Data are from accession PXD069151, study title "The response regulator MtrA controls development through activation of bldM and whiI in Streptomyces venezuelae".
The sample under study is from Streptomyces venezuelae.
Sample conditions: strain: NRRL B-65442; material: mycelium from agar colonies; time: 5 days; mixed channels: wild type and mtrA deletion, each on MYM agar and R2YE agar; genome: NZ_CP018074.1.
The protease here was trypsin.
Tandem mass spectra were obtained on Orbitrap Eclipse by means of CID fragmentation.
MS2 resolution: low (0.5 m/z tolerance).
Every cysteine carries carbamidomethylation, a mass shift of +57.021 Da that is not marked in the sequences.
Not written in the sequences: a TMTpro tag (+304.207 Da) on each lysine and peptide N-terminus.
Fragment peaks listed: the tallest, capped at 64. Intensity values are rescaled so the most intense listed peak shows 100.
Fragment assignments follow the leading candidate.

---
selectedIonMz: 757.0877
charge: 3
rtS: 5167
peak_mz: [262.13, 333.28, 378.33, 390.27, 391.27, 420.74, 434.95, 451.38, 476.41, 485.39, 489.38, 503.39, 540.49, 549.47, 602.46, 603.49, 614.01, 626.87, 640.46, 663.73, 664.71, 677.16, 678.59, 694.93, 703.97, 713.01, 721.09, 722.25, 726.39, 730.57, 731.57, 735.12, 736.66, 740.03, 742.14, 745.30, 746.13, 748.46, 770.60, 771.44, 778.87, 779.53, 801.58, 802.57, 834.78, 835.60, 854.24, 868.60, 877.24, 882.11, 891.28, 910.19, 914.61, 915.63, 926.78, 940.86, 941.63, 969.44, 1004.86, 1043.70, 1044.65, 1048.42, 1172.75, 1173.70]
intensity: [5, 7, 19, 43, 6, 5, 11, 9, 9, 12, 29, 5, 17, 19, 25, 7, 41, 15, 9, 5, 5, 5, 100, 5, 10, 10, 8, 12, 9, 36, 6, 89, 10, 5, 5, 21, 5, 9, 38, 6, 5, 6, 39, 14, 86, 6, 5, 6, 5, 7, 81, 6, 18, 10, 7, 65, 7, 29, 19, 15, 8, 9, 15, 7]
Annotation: 262.13 = y2 +SR, 333.28 = y3 +A, 390.27 = y4 +G, 489.38 = y5 +V, 602.46 = y6 +L, 730.57 = y7 +Q, 801.58 = y8 +A, 914.61 = y9 +L, 1043.70 = y10 +E, 1172.75 = y11 +E, 503.39 = b2 +VV, 640.46 = b3 +H, 378.33 = b4^2 +D, 868.60 = b5 +L, 434.95 = b5^2, 549.47 = b7^2 +TQ, 614.01 = b8^2 +E, 678.59 = b9^2 +E, 735.12 = b10^2 +L, 770.60 = b11^2 +A, 834.78 = b12^2 +Q, 891.28 = b13^2 +L, 940.86 = b14^2 +V, 969.44 = b15^2 +G, 1004.86 = b16^2 +A, 1048.42 = b17^2 +S, 882.11 = b13-18^2, 485.39 = b2-18 or b6^2, 391.27 = y4 13C, 603.49 = y6 13C, 731.57 = y7 13C, 802.57 = y8 13C, 915.63 = y9 13C, 1044.65 = y10 13C, 1173.70 = y11 13C
Putative peptide: VVHDLTQEELAQLVGASR [99%]
Chemical formula: C92[13C]7H166N26[15N]2O32; Calculated mass: 2268.2398 Da; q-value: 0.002; Cleavage: one end was not made by the enzyme